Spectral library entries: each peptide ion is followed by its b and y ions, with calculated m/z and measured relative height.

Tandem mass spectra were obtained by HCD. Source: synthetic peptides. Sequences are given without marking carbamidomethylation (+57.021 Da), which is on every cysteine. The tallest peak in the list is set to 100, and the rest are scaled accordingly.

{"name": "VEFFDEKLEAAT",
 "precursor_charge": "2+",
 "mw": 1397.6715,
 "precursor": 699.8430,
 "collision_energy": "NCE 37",
 "mass_to_charge": [120.066, 191.103, 229.118, 376.187, 632.361, 638.282, 761.404, 767.325, 876.431, 895.420, 1008.504, 1023.499, 1137.546, 1170.568, 1208.583],
 "I": [30, 11, 100, 14, 5, 4, 4, 2, 7, 1, 4, 5, 3, 1, 1],
 "assignment": ["y1", "y2", "b2", "b3", "y6", "b5", "y7", "b6", "y8", "b7", "b8", "y9", "b9", "y10", "b10"]}

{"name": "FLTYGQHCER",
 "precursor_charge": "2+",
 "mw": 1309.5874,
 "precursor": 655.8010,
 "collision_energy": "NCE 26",
 "mass_to_charge": [175.119, 261.160, 304.162, 362.207, 393.669, 464.192, 475.201, 525.725, 582.267, 601.251, 729.310, 786.331, 847.410, 949.394, 1007.440, 1050.442, 1136.483, 1163.526],
 "I": [7, 34, 2, 20, 6, 13, 20, 100, 26, 20, 12, 56, 2, 44, 1, 77, 5, 1],
 "assignment": ["y1", "b2", "y2", "b3", "y6(2+)", "y3", "y7(2+)", "y8(2+)", "y9(2+)", "y4", "y5", "y6", "b7", "y7", "b8", "y8", "b9", "y9"]}

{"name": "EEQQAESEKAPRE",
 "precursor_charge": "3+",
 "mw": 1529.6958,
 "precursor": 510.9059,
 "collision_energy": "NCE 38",
 "mass_to_charge": [201.111, 236.629, 259.092, 300.677, 304.162, 365.198, 387.151, 401.214, 408.714, 472.251, 473.235, 508.754, 572.783, 600.346, 636.813, 692.329, 701.334, 729.389, 816.421, 945.464, 1016.501, 1144.559],
 "I": [2, 1, 8, 14, 3, 4, 1, 82, 55, 100, 36, 71, 15, 60, 4, 2, 1, 22, 47, 18, 17, 2],
 "assignment": ["y3(2+)", "y4(2+)", "b2", "y5(2+)", "y2", "y6(2+)", "b3", "y3", "y7(2+)", "y4", "y8(2+)", "y9(2+)", "y10(2+)", "y5", "y11(2+)", "b12(2+)", "y12(2+)", "y6", "y7", "y8", "y9", "y10"]}

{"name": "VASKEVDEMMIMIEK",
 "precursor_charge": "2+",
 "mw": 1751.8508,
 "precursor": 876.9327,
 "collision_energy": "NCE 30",
 "mass_to_charge": [147.113, 171.113, 258.145, 276.155, 386.240, 389.239, 515.282, 520.280, 560.754, 614.351, 617.296, 633.364, 729.378, 748.364, 764.404, 791.880, 827.398, 858.420, 895.445, 989.461, 1024.488, 1120.501, 1139.515, 1233.585, 1238.583, 1364.626, 1367.625, 1582.753, 1606.753],
 "I": [43, 30, 57, 57, 23, 47, 57, 77, 20, 33, 17, 23, 23, 57, 20, 93, 43, 20, 17, 30, 50, 47, 100, 40, 97, 23, 90, 10, 7],
 "assignment": ["y1", "b2", "b3", "y2", "b4", "y3", "b5", "y4", "b10(2+)", "b6", "b11(2+)", "y5", "b7", "y12(2+)", "y6", "y13(2+)", "y14(2+)", "b8", "y7", "b9", "y8", "b10", "y9", "b11", "y10", "b12", "y11", "y13", "b14"]}

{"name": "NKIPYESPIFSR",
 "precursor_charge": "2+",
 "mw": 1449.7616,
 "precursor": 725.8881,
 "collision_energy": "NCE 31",
 "mass_to_charge": [175.119, 243.145, 356.229, 548.277, 604.819, 619.356, 706.388, 835.431, 998.494, 1095.547, 1208.631],
 "I": [9, 34, 46, 6, 3, 3, 6, 3, 3, 100, 8],
 "assignment": ["y1", "b2", "b3", "y9(2+)", "y10(2+)", "y5", "y6", "y7", "y8", "y9", "y10"]}

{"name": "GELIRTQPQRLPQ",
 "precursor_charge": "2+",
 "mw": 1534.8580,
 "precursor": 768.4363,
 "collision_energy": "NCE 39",
 "mass_to_charge": [147.076, 187.071, 244.129, 300.155, 357.213, 399.727, 413.239, 448.253, 512.283, 513.314, 562.320, 569.341, 590.333, 618.862, 641.373, 646.875, 670.388, 675.404, 695.402, 738.426, 798.447, 866.484, 967.532, 1023.558, 1123.633],
 "I": [25, 38, 100, 52, 7, 2, 5, 2, 1, 7, 4, 13, 47, 4, 2, 5, 6, 22, 5, 40, 36, 8, 24, 8, 1],
 "assignment": ["y1", "b2", "y2", "b3", "y3", "b7(2+)", "b4", "b8(2+)", "b9(2+)", "y4", "y9(2+)", "b5", "b10(2+)", "y10(2+)", "y5", "b11(2+)", "b6", "y11(2+)", "b12(2+)", "y6", "b7", "y7", "y8", "b9", "y9"]}

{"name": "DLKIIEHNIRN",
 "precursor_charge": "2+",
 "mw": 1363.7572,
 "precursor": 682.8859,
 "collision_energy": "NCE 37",
 "mass_to_charge": [133.061, 229.118, 289.162, 327.178, 357.213, 402.246, 448.241, 470.297, 504.783, 516.289, 568.830, 583.381, 616.859, 625.372, 653.348, 782.390, 895.474, 1008.559, 1136.653],
 "I": [16, 10, 8, 3, 12, 7, 5, 35, 5, 14, 14, 3, 2, 4, 52, 52, 100, 64, 9],
 "assignment": ["y1", "b2", "y2", "y5(2+)", "b3", "y3", "y7(2+)", "b4", "y8(2+)", "y4", "y9(2+)", "b5", "b10(2+)", "y10(2+)", "y5", "y6", "y7", "y8", "y9"]}

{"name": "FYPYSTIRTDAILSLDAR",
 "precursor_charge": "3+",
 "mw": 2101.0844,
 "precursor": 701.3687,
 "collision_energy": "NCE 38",
 "mass_to_charge": [175.119, 181.095, 246.156, 311.139, 361.183, 474.267, 561.299, 615.844, 672.386, 674.383, 722.910, 766.426, 787.467, 847.957, 858.504, 896.484, 973.531, 1074.579],
 "I": [24, 1, 100, 6, 4, 2, 17, 3, 4, 19, 5, 36, 5, 38, 18, 56, 4, 9],
 "assignment": ["y1", "y3(2+)", "y2", "b2", "y3", "y4", "y5", "y11(2+)", "y12(2+)", "y6", "y13(2+)", "y14(2+)", "y7", "y15(2+)", "y8", "y16(2+)", "y9", "y10"]}